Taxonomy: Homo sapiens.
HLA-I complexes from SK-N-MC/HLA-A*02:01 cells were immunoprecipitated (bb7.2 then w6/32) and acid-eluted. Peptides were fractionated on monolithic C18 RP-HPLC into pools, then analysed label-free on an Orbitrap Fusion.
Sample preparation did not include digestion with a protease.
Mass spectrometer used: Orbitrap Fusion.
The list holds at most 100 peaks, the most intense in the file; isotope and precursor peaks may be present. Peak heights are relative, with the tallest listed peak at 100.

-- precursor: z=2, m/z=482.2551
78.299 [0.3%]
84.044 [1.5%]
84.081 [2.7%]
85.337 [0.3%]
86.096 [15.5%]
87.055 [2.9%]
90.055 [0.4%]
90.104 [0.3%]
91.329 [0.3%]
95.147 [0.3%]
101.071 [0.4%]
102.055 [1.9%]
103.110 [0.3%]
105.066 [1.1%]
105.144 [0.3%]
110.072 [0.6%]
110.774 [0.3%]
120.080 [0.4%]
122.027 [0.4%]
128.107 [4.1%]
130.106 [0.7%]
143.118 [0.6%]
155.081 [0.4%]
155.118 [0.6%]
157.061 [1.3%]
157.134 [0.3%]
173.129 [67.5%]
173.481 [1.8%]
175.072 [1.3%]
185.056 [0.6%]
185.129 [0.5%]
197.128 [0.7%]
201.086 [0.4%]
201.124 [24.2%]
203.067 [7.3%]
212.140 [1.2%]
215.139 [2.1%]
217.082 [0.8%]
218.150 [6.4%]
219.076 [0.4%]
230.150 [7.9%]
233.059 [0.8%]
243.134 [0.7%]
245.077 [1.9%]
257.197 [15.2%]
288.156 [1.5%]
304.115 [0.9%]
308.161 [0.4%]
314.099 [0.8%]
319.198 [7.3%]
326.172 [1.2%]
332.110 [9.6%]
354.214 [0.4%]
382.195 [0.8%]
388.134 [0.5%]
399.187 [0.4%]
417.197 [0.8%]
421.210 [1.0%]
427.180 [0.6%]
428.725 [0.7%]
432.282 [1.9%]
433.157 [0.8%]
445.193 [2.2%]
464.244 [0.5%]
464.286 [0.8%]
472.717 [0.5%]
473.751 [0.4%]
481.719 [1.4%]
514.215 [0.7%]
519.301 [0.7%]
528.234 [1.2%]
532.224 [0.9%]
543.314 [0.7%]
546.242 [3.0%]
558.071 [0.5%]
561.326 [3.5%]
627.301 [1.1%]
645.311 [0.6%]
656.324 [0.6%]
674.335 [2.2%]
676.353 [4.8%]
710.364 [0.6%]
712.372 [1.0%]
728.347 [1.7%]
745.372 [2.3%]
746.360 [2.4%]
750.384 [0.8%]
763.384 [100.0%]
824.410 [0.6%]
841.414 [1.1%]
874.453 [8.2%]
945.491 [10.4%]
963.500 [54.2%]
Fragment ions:
90.055: y1 +A
218.150: y2 +K
319.198: y3 +T
432.282: y4 +I
561.326: y5 +E
676.353: y6 +D
763.384: y7 +S
382.195: y7(2+)
201.124: b2 +SI
288.156: b3 +S
532.224: b5 +DE
645.311: b6 +I
746.360: b7 +T
874.453: b8 +K
543.314: y5-H2O
745.372: y7-H2O
514.215: b5-H2O
627.301: b6-H2O
728.347: b7-H2O
428.725: b8-H2O(2+)
173.129: a2
963.500: prec
175.072: int SD-CO
185.056: int SD-H2O
197.128: int IT-H2O
203.067: int SD
212.140: int TK-H2O
215.139: int IT
217.082: int DE-CO
230.150: int TK
243.134: int EI
245.077: int DE
314.099: int SDE-H2O
332.110: int SDE
445.193: int ISDE
84.044: imm E-H2O
84.081: imm K-NH3
86.096: imm L/I
102.055: imm E
Leading candidate: SISDEITKA 0.99
PTMs: none
Formula: C40H70N10O17
Monoisotopic mass: 962.4920 Da
Precursor mass error: +3.7 ppm
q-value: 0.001
Protein: Mini-chromosome maintenance complex-binding protein (MCMBP, Q9BTE3)
Location: 564-572
Organism: Homo sapiens